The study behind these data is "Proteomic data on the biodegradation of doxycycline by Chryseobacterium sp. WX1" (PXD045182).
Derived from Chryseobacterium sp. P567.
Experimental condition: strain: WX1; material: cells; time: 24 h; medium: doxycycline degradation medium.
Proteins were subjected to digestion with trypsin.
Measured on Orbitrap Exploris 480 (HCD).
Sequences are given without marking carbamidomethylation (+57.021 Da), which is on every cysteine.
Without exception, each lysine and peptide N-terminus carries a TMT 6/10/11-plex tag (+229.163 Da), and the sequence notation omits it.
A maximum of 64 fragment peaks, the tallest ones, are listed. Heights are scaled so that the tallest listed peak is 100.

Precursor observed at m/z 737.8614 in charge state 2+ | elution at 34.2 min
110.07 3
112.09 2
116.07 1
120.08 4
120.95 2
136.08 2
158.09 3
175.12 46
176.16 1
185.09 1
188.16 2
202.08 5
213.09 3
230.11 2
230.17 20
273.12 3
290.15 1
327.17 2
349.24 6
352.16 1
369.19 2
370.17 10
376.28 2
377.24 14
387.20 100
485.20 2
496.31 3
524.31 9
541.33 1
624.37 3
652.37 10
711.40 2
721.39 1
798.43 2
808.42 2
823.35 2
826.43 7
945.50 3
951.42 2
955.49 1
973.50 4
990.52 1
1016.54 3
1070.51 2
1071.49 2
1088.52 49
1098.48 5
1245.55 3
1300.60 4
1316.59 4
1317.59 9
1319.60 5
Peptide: FFQSSFDPDR
Estimated confidence: 0.99
PTMs: only the fixed ones
Formula: C65[13C]4H96N15[15N]O20
Calculated monoisotopic mass: 1473.7091 Da
Precursor error: -0.6 ppm
Matched intensity: 86%
Bonds covered: 8 of 9
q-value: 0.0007
Order taken from the database: none
Fragment annotation:
imm(R-NH3)	112.09
imm(F)	120.08
y1-NH3	158.09
y1	175.12
internal DP-CO	185.09
internal DP	213.09
whole tag	230.17
y2-NH3	273.12
y2	290.15
a1	349.24
y3-H2O	369.19
y3-NH3	370.17
b1	377.24
y3	387.20
y4-NH3	485.20
a2	496.31
b2	524.31
a3	624.37
b3	652.37
b4-H2O	721.39
a5	798.43
b5-H2O	808.42
y7	823.35
b5	826.43
a6	945.50
y8	951.42
b6-H2O	955.49
b6	973.50
b7-H2O	1070.51
b7-NH3	1071.49
b7	1088.52
y9	1098.48
b9	1300.60